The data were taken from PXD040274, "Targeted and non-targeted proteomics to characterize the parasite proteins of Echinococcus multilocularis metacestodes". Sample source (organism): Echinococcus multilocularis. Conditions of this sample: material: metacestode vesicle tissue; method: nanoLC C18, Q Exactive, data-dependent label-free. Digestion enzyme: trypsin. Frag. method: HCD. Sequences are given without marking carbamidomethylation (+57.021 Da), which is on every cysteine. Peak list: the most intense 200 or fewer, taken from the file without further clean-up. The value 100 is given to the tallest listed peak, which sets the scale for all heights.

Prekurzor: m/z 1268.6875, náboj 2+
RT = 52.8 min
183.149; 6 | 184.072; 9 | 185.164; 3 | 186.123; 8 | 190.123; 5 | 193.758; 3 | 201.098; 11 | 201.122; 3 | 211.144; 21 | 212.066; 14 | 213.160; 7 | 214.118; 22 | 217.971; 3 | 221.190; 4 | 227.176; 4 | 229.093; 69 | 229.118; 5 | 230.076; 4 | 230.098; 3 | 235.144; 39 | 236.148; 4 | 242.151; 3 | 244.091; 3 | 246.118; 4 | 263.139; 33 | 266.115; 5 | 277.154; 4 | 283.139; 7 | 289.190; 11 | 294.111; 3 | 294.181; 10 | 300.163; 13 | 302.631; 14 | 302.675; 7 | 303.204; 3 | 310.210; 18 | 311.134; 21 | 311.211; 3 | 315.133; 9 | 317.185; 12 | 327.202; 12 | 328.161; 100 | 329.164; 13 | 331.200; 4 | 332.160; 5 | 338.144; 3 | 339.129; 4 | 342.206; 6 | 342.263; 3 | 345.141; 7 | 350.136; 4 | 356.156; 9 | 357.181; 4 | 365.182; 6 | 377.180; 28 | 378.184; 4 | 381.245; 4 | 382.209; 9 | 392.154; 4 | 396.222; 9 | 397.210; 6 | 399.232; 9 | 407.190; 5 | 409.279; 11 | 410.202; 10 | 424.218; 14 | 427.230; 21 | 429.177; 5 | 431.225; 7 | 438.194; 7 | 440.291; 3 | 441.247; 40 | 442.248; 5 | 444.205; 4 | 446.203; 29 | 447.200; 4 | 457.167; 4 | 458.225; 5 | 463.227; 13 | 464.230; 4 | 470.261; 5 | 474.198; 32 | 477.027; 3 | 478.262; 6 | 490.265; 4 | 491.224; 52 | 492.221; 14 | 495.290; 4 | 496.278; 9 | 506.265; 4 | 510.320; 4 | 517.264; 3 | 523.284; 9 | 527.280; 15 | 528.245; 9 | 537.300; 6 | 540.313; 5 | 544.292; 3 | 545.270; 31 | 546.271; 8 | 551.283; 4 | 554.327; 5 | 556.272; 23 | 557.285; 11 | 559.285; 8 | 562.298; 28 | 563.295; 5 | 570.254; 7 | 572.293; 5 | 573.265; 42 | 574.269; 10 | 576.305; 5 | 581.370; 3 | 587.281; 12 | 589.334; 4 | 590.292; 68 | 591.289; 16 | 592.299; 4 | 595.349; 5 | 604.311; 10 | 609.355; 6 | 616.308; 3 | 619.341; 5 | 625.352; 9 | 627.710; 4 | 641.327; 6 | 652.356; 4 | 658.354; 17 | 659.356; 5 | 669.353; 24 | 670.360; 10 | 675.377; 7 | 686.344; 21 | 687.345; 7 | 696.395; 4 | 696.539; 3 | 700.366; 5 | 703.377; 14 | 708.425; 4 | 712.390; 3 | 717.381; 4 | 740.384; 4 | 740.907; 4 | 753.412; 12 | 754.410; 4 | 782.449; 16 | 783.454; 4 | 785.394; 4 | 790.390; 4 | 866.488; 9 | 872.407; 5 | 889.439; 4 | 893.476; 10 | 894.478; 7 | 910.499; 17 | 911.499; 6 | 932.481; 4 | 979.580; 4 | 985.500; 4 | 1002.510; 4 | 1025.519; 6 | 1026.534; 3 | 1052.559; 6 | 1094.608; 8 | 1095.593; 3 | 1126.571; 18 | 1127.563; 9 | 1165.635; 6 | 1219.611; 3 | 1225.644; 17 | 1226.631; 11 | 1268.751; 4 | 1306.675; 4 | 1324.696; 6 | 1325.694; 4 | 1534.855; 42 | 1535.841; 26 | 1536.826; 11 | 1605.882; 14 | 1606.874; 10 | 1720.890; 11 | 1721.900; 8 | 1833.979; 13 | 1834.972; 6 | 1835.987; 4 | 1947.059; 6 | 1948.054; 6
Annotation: 294.181 is y(2), 441.247 is y(3), 556.272 is y(4), 669.353 is y(5), 782.449 is y(6), 910.499 is y(7), 1025.519 is y(8), 1126.571 is y(9), 1225.644 is y(10), 1324.696 is y(11), 1534.855 is y(13), 1605.882 is y(14), 1720.890 is y(15), 1833.979 is y(16), 1947.059 is y(17), 263.139 is b(2), 377.180 is b(3), 491.224 is b(4), 590.292 is b(5), 703.377 is b(6), 1002.510 is b(9), 277.154 is y(2)-NH3, 424.218 is y(3)-NH3, 893.476 is y(7)-NH3, 1306.675 is y(11)-H2O, 474.198 is b(4)-NH3, 573.265 is b(5)-NH3, 686.344 is b(6)-NH3, 985.500 is b(9)-NH3, 235.144 is a(2), 463.227 is a(4), 562.298 is a(5), 675.377 is a(6), 183.149 is PL-CO internal, 185.164 is VI-CO internal, 186.123 is VN-CO internal, 201.098 is NN-CO internal, 201.122 is VT internal, 211.144 is PL internal, 213.160 is VI internal, 214.118 is VN internal, 227.176 is IL internal, 229.093 is NN internal, 229.118 is LD internal, 242.151 is QL internal, 244.091 is DQ internal, 310.210 is PLV internal, 327.202 is NVI internal, 328.161 is VNN internal, 345.141 is TDQ internal, 409.279 is PLVV internal, 427.230 is VNNV internal, 444.205 is VTDQ internal, 458.225 is TDQL internal, 470.261 is DQLL internal, 625.352 is PLVVTD internal, 230.098 is NN internal 13C, 236.148 is a(2) 13C, 311.211 is PLV internal 13C, 329.164 is VNN internal 13C, 378.184 is b(3) 13C, 442.248 is y(3) 13C, 464.230 is a(4) 13C, 574.269 is b(5)-NH3 13C, 670.360 is y(5) 13C, 687.345 is b(6)-NH3 13C, 783.454 is y(6) 13C, 894.478 is y(7)-NH3 13C, 911.499 is y(7) 13C, 1325.694 is y(11) 13C, 1606.874 is y(14) 13C, 1721.900 is y(15) 13C, 1834.972 is y(16) 13C, 1835.987 is y(16) 13C2, 1948.054 is y(17) 13C
Candidate sequences: {"YVNNVILDAPLVVTDQLLDFFK": "confident, 99%"}
PTMs: none
Formula: C120H186N26O34
Calculated mass: 2535.3625 Da
Matched intensity: 60%
Cleavages seen: 18 of 21
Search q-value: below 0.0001
From protein: ethanolamine-phosphate cytidylyltransferase (EmuJ_000163700, A0A087VZN5)
Precursor neutral mass: 2535.360 Da
Stretches of unproven order: Y1-V2, P10-L11, F21-K22